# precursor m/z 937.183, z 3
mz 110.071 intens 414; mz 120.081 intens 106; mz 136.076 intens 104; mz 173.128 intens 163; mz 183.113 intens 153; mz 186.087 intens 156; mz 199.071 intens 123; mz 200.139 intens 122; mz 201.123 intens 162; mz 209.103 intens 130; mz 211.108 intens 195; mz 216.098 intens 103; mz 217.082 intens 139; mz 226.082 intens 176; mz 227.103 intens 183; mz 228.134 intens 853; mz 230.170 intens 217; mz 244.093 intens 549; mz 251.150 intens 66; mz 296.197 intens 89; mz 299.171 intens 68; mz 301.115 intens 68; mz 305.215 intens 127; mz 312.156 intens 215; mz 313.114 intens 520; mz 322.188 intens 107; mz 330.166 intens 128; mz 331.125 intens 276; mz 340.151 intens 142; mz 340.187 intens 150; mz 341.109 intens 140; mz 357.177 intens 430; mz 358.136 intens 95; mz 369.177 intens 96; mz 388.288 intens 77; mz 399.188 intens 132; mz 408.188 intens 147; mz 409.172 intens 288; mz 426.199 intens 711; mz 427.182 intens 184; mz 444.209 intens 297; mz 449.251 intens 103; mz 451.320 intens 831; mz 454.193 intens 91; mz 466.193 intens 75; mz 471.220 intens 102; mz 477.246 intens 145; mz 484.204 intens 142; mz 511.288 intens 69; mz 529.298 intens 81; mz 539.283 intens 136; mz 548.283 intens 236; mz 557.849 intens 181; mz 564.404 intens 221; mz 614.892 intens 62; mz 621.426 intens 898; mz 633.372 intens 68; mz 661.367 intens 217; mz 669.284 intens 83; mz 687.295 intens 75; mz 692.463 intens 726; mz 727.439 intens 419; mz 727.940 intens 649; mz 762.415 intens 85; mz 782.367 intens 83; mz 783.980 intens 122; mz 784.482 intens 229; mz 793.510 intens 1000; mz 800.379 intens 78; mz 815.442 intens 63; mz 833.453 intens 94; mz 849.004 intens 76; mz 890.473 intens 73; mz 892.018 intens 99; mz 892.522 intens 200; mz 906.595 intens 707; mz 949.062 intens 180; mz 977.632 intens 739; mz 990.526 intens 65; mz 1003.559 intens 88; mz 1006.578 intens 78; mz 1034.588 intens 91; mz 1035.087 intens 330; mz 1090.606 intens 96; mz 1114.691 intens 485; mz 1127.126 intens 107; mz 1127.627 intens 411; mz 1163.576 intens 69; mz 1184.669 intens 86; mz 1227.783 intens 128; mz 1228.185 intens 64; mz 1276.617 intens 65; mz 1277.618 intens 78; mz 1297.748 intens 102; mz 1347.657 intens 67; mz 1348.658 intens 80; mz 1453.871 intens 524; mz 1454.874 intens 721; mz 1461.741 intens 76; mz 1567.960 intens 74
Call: INESIGQGDLSELPELHALTAGLK[+304.2071]
Conf.: 99%
Mods: a TMTpro tag on K24 | Monoisotopic mass: 2808.5194 Da | Share of listed intensity explained: 78% | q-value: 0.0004
What each peak is: 793.51: y5, 621.43: y3, 228.13: b2, 451.32: y1, 977.63: y7, 692.46: y4, 1454.87: y11 isotope, 426.20: b4-H2O, 906.60: y6, 727.94: y11++ isotope, 244.09: internal NE, 1453.87: y11, 313.11: internal NES-H2O, 1114.69: y8, 357.18: b3, 727.44: y11++, 110.07: immonium H, 444.21: b4, 331.13: internal NES, 548.28: internal PELHA, 784.48: y12++ isotope, 564.40: y2, 661.37: internal PELHAL, 312.16: internal ESI-H2O, 892.52: y14++ isotope, 211.11: b2-NH3, 427.18: b4-NH3, 227.10: internal PE, 557.85: y8++, 226.08: internal NE-H2O, 173.13: internal SI-CO, 201.12: internal SI, 186.09: internal GQ, 183.11: internal SI-H2O, 340.19: internal ELP, 477.25: internal PELH, 340.15: b3-NH3, 217.08: internal ES, 539.28: b5-H2O, 209.10: internal HA, 1227.78: y9, 330.17: internal ESI, 305.22: intact tag, 199.07: internal ES-H2O, 200.14: a2, 783.98: y12++, 1127.13: y19++, 322.19: internal LHA, 216.10: internal NE-CO, 892.02: y14++, 358.14: internal GQGD, 1034.59: y17++, 782.37: b8-NH3, 301.12: internal QGD, 299.17: internal IGQ, 251.15: internal LH

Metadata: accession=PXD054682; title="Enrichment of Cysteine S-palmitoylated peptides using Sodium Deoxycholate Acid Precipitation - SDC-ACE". Organisms in this study: Acyrthosiphon pisum and Mus musculus. Cleaved with trypsin. Which fragmentation method? HCD.